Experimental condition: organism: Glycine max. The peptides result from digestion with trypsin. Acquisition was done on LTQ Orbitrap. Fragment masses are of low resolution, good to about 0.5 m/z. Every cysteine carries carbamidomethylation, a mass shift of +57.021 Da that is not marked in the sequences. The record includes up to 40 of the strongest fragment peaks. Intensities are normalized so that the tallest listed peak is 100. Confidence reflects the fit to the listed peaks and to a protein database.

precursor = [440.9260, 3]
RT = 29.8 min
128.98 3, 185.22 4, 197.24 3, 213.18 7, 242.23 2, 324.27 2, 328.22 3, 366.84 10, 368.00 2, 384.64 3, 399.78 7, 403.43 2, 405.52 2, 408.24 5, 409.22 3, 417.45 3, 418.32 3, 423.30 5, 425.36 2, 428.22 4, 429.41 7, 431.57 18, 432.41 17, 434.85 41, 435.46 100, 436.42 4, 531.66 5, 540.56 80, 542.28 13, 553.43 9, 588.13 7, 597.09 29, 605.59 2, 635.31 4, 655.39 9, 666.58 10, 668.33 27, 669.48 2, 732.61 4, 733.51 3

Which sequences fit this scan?
KIPDVLLNSGHK 99%

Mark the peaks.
[(242.23, "b(2)"), (428.22, "y(4)"), (540.56, "y(10)++"), (542.28, "y(5)"), (553.43, "b(5)"), (597.09, "y(11)++"), (655.39, "y(6)"), (666.58, "b(6)")]